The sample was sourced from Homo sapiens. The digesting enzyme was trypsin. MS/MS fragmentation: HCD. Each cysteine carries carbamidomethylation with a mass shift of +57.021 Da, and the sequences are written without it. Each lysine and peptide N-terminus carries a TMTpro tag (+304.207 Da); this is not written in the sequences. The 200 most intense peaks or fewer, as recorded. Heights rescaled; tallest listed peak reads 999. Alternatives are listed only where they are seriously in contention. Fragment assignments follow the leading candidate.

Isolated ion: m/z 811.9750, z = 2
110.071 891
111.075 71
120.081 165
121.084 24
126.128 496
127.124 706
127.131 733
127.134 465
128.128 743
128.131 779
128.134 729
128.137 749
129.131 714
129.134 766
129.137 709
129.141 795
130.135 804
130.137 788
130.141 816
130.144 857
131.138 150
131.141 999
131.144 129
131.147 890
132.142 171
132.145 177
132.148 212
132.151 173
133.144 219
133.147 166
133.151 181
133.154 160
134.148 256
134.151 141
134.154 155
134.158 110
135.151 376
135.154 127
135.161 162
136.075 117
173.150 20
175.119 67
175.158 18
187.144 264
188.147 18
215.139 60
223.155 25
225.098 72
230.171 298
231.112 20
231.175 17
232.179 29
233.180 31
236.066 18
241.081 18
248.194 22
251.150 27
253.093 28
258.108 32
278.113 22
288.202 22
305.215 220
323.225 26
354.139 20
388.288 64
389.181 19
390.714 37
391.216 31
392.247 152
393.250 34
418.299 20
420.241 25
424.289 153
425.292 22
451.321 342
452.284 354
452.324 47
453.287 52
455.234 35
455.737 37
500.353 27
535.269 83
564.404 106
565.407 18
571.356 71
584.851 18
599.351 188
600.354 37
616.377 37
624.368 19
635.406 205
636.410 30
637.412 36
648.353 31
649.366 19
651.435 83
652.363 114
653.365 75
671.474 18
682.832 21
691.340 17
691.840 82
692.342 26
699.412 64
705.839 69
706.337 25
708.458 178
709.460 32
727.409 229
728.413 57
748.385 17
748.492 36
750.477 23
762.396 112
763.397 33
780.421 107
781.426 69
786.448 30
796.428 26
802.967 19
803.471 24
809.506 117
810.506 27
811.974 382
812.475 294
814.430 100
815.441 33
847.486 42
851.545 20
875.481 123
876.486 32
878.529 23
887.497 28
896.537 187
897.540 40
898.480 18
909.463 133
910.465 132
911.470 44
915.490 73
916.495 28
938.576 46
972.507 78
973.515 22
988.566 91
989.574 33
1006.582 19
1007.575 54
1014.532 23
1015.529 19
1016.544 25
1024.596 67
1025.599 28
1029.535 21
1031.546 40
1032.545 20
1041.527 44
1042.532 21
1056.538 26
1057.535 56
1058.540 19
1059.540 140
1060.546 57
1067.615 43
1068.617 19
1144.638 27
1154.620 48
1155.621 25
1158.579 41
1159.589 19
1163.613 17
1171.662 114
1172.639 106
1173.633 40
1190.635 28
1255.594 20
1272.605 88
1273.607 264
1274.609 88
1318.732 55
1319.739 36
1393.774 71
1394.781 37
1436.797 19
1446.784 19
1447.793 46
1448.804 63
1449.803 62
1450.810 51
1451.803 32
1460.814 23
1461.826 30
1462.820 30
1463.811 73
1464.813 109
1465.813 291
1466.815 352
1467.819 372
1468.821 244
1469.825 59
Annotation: 451.321 [y1]; 564.404 [y2]; 651.435 [y3]; 708.458 [y4]; 809.506 [y5]; 896.537 [y6]; 1024.596 [y7]; 1171.662 [y8]; 452.284 [b1]; 599.351 [b2]; 727.409 [b3]; 915.490 [b5]; 972.507 [b6]; 1059.540 [b7]; 878.529 [y6-H2O]; 1006.582 [y7-H2O]; 1007.575 [y7-NH3]; 796.428 [b4-H2O]; 1041.527 [b7-H2O]; 1154.620 [b8-H2O]; 424.289 [a1]; 571.356 [a2]; 699.412 [a3]; 887.497 [a5]; 1031.546 [a7]; 802.967 [precursor-H2O²⁺]; 811.974 [precursor²⁺]; 120.081 [immonium F]; 305.215 [tag ion]; 126.128 [reporter ion]; 127.124 [reporter ion]; 127.131 [reporter ion]; 127.134 [reporter ion]; 128.128 [reporter ion]; 128.131 [reporter ion]; 128.134 [reporter ion]; 128.137 [reporter ion]; 129.131 [reporter ion]; 129.134 [reporter ion]; 129.137 [reporter ion]; 129.141 [reporter ion]; 130.135 [reporter ion]; 130.137 [reporter ion]; 130.141 [reporter ion]; 130.144 [reporter ion]; 131.138 [reporter ion]; 131.141 [reporter ion]; 131.144 [reporter ion]; 131.147 [reporter ion]; 132.142 [reporter ion]; 132.145 [reporter ion]; 132.148 [reporter ion]; 132.151 [reporter ion]; 133.144 [reporter ion]; 133.147 [reporter ion]; 133.151 [reporter ion]; 133.154 [reporter ion]; 134.148 [reporter ion]; 134.151 [reporter ion]; 134.154 [reporter ion]; 134.158 [reporter ion]; 135.151 [reporter ion]; 135.154 [reporter ion]; 135.161 [reporter ion]; 121.084 [immonium F iso1]; 425.292 [a1 iso1]; 452.324 [y1 iso1]; 453.287 [b1 iso1]; 565.407 [y2 iso1]; 600.354 [b2 iso1]; 709.460 [y4 iso1]; 728.413 [b3 iso1]; 803.471 [precursor-H2O²⁺ iso1]; 810.506 [y5 iso1]; 812.475 [precursor²⁺ iso1]; 897.540 [y6 iso1]; 916.495 [b5 iso1]; 973.515 [b6 iso1]; 1025.599 [y7 iso1]; 1032.545 [a7 iso1]; 1042.532 [b7-H2O iso1]; 1060.546 [b7 iso1]; 1155.621 [b8-H2O iso1]
Proposed sequence: FFQSTGSLK
Reliability: secure
Lower-ranked matches: -
Modified residues: only the fixed ones
Elemental formula: C63[13C]14H121N13[15N]4O20
Monoisotopic mass: 1621.9325 Da
Precursor error: +1.8 ppm
Share of listed intensity explained: 73%
Backbone bonds with an ion: 8 of 8
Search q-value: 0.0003
Taxon: Homo sapiens
Stretches of unproven order: none
Looks chimeric with: DDINLLPSK [z=2] - 535.269 [b2]; 635.406 [y3]; 648.353 [b3]; 748.492 [y4]; 762.396 [b4]; 875.481 [b5]; 988.566 [b6]